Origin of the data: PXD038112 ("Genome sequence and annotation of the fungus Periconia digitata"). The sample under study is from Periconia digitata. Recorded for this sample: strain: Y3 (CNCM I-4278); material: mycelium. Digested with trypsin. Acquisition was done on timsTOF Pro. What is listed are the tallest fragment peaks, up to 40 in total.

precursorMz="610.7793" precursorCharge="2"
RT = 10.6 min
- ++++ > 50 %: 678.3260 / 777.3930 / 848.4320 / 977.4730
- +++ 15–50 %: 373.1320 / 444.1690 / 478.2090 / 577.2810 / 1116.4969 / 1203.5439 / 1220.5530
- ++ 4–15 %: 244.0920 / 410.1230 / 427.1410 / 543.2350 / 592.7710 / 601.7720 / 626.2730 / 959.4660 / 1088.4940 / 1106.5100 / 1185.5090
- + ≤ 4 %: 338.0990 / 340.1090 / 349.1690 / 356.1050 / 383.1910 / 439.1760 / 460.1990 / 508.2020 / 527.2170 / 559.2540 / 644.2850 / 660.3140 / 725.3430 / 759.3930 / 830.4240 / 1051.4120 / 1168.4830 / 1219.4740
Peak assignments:
- y3, 349.17
- y4, 478.21
- y5, 577.28
- y6, 678.33
- y7, 777.39
- y8, 848.43
- y9, 977.47
- y10, 1106.51
- b2, 244.09
- b3, 373.13
- b4, 444.17
- b5, 543.24
- b6, 644.29
- y4-H2O, 460.20
- y6-H2O, 660.31
- y8-H2O, 830.42
- y9-H2O, 959.47
- y10-H2O, 1088.49
- b3-NH3, 356.11
- b4-NH3, 427.14
- b6-H2O, 626.27
- b7-H2O, 725.34
- p-H2O++, 601.77
- p, 1220.55
Proposed peptide: NEEAVTVEDSK - secure, 99%
Modifications: none
Matched intensity: 83%
Bond coverage: 8 of 10
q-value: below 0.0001
Taxon: Periconia digitata
Measured neutral mass: 1219.544 Da
Order not shown by the fragments: D9-K11